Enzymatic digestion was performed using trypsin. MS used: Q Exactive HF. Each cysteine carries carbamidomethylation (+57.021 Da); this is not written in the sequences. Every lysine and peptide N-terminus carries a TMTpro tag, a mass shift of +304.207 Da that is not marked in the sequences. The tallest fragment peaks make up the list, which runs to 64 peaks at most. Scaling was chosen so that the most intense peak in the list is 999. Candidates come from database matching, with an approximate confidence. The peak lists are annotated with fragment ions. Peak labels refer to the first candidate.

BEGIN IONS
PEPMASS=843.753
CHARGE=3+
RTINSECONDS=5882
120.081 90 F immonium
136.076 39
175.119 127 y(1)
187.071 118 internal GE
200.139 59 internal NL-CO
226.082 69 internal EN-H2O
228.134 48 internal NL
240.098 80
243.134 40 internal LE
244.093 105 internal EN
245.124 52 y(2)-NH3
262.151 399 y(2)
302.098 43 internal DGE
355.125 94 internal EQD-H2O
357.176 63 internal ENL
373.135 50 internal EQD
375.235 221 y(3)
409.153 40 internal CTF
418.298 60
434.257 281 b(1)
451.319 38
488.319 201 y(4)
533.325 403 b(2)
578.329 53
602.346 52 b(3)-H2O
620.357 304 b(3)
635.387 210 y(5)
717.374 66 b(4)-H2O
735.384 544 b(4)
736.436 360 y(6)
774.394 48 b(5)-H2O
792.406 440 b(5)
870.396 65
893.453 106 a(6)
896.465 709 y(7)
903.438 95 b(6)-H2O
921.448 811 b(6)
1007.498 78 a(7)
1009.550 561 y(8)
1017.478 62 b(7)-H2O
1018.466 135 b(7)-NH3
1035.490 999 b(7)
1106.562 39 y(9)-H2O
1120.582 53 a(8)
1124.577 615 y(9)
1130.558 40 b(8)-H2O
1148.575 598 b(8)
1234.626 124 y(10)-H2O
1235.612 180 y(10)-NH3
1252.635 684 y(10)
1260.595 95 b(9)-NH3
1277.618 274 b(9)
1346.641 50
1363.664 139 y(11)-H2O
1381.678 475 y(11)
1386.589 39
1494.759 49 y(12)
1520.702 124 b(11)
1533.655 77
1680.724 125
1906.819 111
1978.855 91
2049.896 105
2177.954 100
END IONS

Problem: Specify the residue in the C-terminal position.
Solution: R = arginine.

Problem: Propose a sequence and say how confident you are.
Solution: EVSDGENLEQDLCTFLISR
Certainty: firm, 99%

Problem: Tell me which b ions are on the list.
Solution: b1, b2, b3, b4, b5, b6, b7, b8, b9 and b11.

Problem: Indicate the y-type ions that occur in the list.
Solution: y1, y2, y3, y4, y5, y6, y7, y8, y9, y10, y11 and y12.

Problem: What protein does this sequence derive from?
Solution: Phosphatidylinositol 3-kinase catalytic subunit type 3 (Pik3c3, O88763), residues 464 to 482.